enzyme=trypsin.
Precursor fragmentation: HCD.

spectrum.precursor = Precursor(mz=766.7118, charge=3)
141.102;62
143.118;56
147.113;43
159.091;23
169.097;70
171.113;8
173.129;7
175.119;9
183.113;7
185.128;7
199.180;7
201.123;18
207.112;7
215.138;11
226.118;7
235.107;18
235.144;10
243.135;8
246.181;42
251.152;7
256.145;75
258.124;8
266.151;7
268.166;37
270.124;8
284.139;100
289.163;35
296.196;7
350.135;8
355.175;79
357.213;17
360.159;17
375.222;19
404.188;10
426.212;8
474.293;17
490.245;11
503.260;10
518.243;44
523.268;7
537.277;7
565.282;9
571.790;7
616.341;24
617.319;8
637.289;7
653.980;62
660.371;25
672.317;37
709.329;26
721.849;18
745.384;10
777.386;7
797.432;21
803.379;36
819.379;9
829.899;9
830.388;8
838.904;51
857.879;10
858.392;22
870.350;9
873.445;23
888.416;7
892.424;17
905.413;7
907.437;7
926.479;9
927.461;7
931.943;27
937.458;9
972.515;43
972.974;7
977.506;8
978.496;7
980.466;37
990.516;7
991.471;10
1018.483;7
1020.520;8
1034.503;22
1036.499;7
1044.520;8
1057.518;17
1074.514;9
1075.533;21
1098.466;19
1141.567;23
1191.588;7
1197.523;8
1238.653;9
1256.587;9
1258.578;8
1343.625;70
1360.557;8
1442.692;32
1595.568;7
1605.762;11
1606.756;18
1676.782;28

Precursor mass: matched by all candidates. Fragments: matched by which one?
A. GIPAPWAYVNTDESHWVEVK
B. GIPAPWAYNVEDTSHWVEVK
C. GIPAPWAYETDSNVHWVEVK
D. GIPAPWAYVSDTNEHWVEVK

D. The counts of b and y ions that match are 18 for A, 16 for B, 16 for C and 21 for D.

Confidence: 0.99
Marked peaks:
143.12 a2
147.11 y1
159.09 W immonium
171.11 b2
246.18 y2
266.15 int. PAP
268.17 b3
355.18 int. APW
357.21 y3-H2O
375.22 y3
426.21 int. APWA
474.29 y4
518.24 int. PWAY
523.27 int. PAPWA
660.37 y5
672.32 y11^2+
721.85 y12^2+
797.43 y6
803.38 y13^2+
829.90 y14-H2O^2+
830.39 y14-NH3^2+
838.90 y14^2+
926.48 y7
931.94 y15^2+
980.47 y16^2+
1141.57 y9
1256.59 y10
1343.63 y11
1442.69 y12
1605.76 y13
1606.76 y13 iso1
1676.78 y14